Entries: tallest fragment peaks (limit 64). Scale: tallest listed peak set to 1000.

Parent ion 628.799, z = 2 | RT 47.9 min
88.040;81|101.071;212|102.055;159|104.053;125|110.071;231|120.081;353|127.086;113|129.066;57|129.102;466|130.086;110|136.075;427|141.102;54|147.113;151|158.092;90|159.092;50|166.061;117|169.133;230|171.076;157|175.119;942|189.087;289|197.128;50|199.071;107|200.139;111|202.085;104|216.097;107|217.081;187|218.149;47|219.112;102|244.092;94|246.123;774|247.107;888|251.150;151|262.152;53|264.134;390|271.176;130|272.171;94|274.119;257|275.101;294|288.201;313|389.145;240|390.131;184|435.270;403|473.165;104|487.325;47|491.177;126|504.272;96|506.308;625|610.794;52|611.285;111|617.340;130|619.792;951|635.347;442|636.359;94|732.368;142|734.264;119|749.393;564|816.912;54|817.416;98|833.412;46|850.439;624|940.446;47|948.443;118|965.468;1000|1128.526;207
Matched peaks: 88.04 imm(D) | 101.07 a_1+ | 102.06 imm(E) | 120.08 imm(F) | 136.08 imm(Y) | 158.09 y_1-NH3+ | 175.12 y_1+ | 189.09 DT-CO internal | 199.07 DT-H2O internal | 216.10 TN internal | 217.08 DT internal | 219.11 AF internal | 244.09 NE internal | 264.13 a_2+ | 271.18 y_2-NH3+ | 274.12 b_2-H2O+ | 275.10 b_2-NH3+ | 288.20 y_2+ | 389.15 b_3-H2O+ | 390.13 b_3-NH3+ | 435.27 y_3+ | 491.18 b_4-NH3+ | 506.31 y_4+ | 617.34 y_5-H2O+ | 619.79 precursor-H2O++ | 635.35 y_5+ | 732.37 y_6-NH3+ | 734.26 b_6-NH3+ | 749.39 y_6+ | 833.41 y_7-NH3+ | 850.44 y_7+ | 948.44 y_8-NH3+ | 965.47 y_8+ | 1128.53 y_9+
Matches: {"QYDTNEAFLR": "99%"}
Mods: none
Elemental formula: C55H81N15O19
Theoretical neutral mass: 1255.5833 Da
Explained intensity: 68%
Backbone bonds with an ion: 9 of 9
Neutral mass: 1255.583 Da
Residues whose order the peaks leave open: none

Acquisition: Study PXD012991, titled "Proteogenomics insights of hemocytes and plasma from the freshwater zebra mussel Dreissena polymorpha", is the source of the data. The specimen is from Dreissena polymorpha. Digest: trypsin. Instrument = Q Exactive.